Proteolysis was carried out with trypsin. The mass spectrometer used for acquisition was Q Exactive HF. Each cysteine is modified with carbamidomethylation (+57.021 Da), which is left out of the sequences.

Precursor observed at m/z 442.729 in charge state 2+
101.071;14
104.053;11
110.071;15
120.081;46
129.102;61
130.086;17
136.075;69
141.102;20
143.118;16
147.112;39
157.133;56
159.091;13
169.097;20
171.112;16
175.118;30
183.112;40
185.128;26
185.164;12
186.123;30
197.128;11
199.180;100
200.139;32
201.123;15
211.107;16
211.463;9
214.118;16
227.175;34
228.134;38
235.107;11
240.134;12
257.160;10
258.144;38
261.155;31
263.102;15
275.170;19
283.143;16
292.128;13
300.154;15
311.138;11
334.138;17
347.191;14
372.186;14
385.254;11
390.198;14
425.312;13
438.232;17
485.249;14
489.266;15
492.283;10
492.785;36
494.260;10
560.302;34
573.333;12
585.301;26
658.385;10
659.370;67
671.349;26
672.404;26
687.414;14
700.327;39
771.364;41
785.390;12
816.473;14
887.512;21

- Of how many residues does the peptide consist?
  7 amino acid residues.

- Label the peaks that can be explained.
  147.11 y1 +K | 275.17 y2 +Q | 438.23 y3 +Y | 585.30 y4 +F | 700.33 y5 +D | 771.36 y6 +A | 185.13 b2 +LA | 300.15 b3 +D | 129.10 y1-H2O | 130.09 y1-NH3 | 257.16 y2-H2O | 258.14 y2-NH3 | 157.13 a2 | 334.14 int(ADF) | 101.07 Imm-Q | 120.08 Imm-F | 136.08 Imm-Y

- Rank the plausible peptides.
  LADFYQK
Estimated confidence: confident

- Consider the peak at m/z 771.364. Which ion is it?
  Assignment for m/z 771.364: y6, i.e. the last 6 residues (ADFYQK), charge 1+.

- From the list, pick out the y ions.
  y1, y2, y3, y4, y5 and y6.

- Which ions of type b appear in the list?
  b2 and b3.